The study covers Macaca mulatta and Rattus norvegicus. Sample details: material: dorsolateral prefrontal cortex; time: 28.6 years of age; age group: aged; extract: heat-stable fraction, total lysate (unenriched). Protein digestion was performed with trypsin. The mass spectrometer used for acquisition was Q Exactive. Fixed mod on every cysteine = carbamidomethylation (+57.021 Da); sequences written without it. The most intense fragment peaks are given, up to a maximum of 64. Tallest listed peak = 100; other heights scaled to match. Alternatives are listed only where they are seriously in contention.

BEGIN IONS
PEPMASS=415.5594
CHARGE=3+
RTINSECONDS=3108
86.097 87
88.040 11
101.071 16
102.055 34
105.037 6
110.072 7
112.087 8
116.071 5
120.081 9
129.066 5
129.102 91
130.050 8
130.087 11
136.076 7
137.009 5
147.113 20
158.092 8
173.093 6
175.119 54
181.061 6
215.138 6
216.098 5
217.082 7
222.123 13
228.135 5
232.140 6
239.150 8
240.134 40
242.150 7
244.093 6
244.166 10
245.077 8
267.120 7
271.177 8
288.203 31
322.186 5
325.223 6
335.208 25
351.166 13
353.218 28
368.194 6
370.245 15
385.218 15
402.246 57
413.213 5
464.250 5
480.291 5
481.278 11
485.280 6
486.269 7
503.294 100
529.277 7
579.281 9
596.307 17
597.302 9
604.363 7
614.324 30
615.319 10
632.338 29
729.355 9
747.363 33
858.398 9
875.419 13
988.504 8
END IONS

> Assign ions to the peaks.
  175.119 y1 +R
  288.203 y2 +L
  402.246 y3 +N
  503.294 y4 +T
  632.338 y5 +E
  747.363 y6 +D
  875.419 y7 +Q
  988.504 y8 +L
  370.245 b3 +QKL
  158.092 y1-NH3
  271.177 y2-NH3
  385.218 y3-NH3
  485.280 y4-H2O
  486.269 y4-NH3
  614.324 y5-H2O
  729.355 y6-H2O
  858.398 y7-NH3
  239.150 b2-H2O
  240.134 b2-NH3
  120.081 b2-H2O++
  353.218 b3-NH3
  480.291 b4-H2O
  481.278 b4-NH3
  596.307 b5-NH3
  413.213 b7-H2O++
  101.071 a1
  216.098 internal TN
  217.082 internal DE-CO
  228.135 internal NL
  242.150 internal LQ
  244.093 internal QD
  245.077 internal DE
  86.097 Imm-L/I
  88.040 Imm-D
  102.055 Imm-E
  112.087 Imm-R-NH3

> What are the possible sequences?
{"QKLQDETNLR": "99%"}

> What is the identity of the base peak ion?
Peak at m/z 503.294, assigned y4: the last 4 residues (TNLR), charge 1+.

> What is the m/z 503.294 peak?
At m/z 503.294 the ion is y4, which denotes the last 4 residues (TNLR), charge 1+.